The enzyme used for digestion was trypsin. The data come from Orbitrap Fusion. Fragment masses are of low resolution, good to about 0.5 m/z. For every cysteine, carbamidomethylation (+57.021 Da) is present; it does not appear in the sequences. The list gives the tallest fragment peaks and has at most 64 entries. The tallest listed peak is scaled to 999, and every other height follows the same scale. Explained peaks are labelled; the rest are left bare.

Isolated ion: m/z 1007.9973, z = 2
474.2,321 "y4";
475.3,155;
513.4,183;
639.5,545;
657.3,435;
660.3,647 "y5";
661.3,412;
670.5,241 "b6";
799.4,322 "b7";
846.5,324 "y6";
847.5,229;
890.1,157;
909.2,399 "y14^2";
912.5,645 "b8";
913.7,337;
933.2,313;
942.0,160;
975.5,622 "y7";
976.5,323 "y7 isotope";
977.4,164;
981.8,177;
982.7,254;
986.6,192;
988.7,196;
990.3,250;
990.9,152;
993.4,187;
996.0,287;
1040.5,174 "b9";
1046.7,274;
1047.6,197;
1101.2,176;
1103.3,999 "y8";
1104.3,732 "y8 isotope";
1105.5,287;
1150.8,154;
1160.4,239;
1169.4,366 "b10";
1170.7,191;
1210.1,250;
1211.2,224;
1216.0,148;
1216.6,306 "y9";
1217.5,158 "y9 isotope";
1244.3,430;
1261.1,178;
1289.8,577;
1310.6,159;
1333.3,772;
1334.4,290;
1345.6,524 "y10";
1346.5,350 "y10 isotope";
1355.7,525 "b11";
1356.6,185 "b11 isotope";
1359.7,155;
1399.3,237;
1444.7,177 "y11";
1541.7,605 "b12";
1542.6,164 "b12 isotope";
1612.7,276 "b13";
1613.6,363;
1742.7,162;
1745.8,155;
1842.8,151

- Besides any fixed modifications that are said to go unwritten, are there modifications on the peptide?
  No, none to report.

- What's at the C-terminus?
  The residue is arginine (R).

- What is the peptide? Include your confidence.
  VVQEDVELQEWWAEVR
Confidence: 0.99

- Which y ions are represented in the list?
  y4, y5, y6, y7, y8, y9, y10, y11 and y14.